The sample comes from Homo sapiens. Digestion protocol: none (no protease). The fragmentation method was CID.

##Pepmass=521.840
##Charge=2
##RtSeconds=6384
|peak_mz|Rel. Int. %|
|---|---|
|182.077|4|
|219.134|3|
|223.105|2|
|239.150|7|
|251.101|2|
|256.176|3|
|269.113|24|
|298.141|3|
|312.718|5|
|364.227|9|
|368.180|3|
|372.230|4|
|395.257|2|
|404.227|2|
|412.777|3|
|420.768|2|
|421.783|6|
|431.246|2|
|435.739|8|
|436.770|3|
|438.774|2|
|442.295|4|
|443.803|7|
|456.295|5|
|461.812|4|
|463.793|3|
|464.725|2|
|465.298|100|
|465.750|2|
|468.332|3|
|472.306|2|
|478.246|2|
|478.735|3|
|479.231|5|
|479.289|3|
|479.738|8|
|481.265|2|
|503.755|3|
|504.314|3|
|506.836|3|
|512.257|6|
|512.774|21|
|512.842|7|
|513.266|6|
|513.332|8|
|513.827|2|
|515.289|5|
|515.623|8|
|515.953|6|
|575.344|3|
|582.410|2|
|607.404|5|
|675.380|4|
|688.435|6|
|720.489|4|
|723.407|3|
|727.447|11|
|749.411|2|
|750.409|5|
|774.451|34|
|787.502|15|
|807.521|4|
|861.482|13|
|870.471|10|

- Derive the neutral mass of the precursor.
  1041.665 Da, i.e. (m/z − 1.00728) × 2.

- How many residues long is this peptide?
  It has 9 residues.

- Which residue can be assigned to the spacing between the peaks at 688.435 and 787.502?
  Peak-to-peak difference 99.067; matches valine (V), residue mass 99.068.

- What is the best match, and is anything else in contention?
  VRVIRLSSL
Confidence in the match: very high

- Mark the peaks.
  787.502: y7, 513.332: parent-NH3++, 239.150: b2-NH3, 688.435: y6, 456.295: b8++, 312.718: b5++, 607.404: b5-NH3, 807.521: b7-NH3, 720.489: b6-NH3, 412.777: b7++, 463.793: y8-NH3++, 468.332: b4, 256.176: b2, 219.134: y2, 472.306: y8++
Apparently also in the isolation window: ATFNKLVSY [z=2] - 269.113: y2, 368.180: y3, 481.265: y4, 675.380: b6, 723.407: y6, 774.451: b7, 861.482: b8, 870.471: y7